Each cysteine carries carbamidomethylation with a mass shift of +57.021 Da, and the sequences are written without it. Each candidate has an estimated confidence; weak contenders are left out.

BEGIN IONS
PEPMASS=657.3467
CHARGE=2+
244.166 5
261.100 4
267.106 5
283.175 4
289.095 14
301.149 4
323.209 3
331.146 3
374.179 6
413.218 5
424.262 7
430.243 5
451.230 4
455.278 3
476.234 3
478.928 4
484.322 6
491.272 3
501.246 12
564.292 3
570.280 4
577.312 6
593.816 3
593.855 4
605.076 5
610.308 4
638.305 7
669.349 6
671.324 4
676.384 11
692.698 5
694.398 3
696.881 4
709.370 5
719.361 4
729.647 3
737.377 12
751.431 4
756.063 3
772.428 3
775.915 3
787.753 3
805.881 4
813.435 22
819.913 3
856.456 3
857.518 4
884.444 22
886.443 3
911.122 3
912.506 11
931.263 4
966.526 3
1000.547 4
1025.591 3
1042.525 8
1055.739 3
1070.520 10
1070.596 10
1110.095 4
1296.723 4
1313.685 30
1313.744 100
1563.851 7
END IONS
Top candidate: AGCLVHVFWPK
Probability correct: 0.99
Elemental formula: C63H92N16O13S; Error: +2.9 ppm; Intensity explained: 43%; Backbone bonds with an ion: 7 of 10; Order not fixed by the main ion series: A1-C3, P10-K11
Assignments:
y2	244.166
y3	430.243
y4	577.312
y5	676.384
y6	813.435
y7	912.506
y8	1025.591
b3	289.095
b5	501.246
b6	638.305
b7	737.377
b8	884.444
b9	1070.520
y3-NH3	413.218
b7-H2O	719.361
a3	261.100
a6	610.308
a9	1042.525
prec	1313.685
int. HVFW	570.280

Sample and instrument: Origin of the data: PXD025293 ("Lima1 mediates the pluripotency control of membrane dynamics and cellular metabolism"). The sample comes from Mus musculus. Sample conditions: treatment: proximity-dependent biotinylation of Lima1 interactors; extract: anti-biotin antibody enrichment of biotinylated peptides. The proteins were cleaved with trypsin. Acquisition instrument: timsTOF Pro. Fragments with a clear isotope pattern were recalculated as singly charged ions.